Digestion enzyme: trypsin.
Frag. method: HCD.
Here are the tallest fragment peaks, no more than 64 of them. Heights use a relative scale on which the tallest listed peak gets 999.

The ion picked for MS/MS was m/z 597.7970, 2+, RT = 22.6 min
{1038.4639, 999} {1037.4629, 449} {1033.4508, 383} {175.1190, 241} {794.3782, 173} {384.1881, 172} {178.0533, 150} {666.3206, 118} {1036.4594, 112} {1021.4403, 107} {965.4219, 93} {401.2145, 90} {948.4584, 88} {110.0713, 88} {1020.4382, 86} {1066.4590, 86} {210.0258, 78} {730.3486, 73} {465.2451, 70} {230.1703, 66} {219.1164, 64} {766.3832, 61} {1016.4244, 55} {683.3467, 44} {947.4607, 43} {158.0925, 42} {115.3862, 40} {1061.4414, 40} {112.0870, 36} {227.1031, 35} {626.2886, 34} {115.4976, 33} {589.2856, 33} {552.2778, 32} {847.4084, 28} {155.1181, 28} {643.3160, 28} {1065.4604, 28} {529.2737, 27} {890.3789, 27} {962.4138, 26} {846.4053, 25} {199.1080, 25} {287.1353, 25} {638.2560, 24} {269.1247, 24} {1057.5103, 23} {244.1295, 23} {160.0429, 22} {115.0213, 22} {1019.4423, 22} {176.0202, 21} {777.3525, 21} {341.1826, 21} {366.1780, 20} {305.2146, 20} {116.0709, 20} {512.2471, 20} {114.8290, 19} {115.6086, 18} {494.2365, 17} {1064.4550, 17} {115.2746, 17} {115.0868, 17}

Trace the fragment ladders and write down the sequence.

At charge 2+, a precursor m/z of 597.7970 gives a neutral mass of 1193.579 Da.

Stepping through the y ions from the C-terminus, beginning from water plus a proton (19.018):
y1 175.1190: +156.1012 = R
y3 401.2145: +226.0955 = maybe E + P; order not shown
y4 529.2737: +128.0592 = Q
y5 643.3160: +114.0423 = N
y6 730.3486: +87.0326 = S
MH+ minus the last y ion: 464.24 = C(+57.02) with the terminal +304.21

b ions: N-terminus first, starting mass one proton (1.007):
b1 465.2451: +464.2378 = C(+57.02) with the terminal +304.21
b2 552.2778: +87.0327 = S
b3 666.3206: +114.0428 = N
b4 794.3782: +128.0576 = Q
The last b ion falls 382.20 short of MH+ minus water, which corresponds to an open gap

These singly charged ions give only part of the sequence: (tmtpro)-C(cam)SNQ<226.0955>R.

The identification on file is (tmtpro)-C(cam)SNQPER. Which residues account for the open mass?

PE accounts for the 226.0955 gap (calc. 226.095).
The whole peptide comes to 1193.578 Da, against 1193.579 measured.

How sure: 99%
Labelled peaks: y1 at 175.1190, y3 at 401.2145, y4 at 529.2737, y5 at 643.3160, y6 at 730.3486, b1 at 465.2451, b2 at 552.2778, b3 at 666.3206, b4 at 794.3782, y1-NH3 at 158.0925, y2-NH3 at 287.1353, y3-NH3 at 384.1881, y4-NH3 at 512.2471, y5-NH3 at 626.2886, b4-NH3 at 777.3525, a4 at 766.3832, prec-NH3^2 at 589.2856, immonium R-NH3 at 112.0870, cleaved tag at 305.2146